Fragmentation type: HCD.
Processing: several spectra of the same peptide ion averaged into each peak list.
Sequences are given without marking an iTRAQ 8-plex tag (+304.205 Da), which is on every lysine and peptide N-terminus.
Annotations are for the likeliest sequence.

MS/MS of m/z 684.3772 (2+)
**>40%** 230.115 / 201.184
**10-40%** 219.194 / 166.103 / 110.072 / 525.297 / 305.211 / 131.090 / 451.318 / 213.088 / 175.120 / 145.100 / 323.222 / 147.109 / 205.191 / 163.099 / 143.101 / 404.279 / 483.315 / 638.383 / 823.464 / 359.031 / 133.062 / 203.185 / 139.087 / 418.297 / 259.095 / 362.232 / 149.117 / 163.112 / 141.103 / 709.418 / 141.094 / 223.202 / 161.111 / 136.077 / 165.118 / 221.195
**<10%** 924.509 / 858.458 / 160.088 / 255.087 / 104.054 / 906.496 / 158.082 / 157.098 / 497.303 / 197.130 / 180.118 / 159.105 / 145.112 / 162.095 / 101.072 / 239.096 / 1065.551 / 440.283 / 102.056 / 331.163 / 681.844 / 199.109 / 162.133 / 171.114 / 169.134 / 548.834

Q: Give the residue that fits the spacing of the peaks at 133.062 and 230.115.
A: Observed 97.053, residue mass 97.053, matched to proline (P).

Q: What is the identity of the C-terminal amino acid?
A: The residue is asparagine (N).

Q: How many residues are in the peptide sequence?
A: It contains 10 residues.

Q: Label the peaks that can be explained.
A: y_1 +N (133.06) | y_2 +P (230.12) | y_3 +T (331.16) | b_1 +G (362.23) | b_2 +Y (525.30) | b_3 +I (638.38) | b_4 +A (709.42) | b_5 +N (823.46) | b_6 +T (924.51) | y_2-17 (213.09) | b_6-18 (906.50) | a_2 (497.30) | imm(Y) (136.08) | whole tag (305.21)

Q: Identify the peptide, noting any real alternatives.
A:
#1 GYIANTLTPN: 99%

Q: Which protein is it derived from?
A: Formate dehydrogenase, nitrate-inducible, major subunit (fdnG, P24183), residues 985 to 994.

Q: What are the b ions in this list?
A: b1, b2, b3, b4, b5 and b6.

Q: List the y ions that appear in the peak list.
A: y1, y2 and y3.

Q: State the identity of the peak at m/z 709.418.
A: The ion observed at m/z 709.418 is b_4. It represents the first 4 residues (GYIA), charge 1+.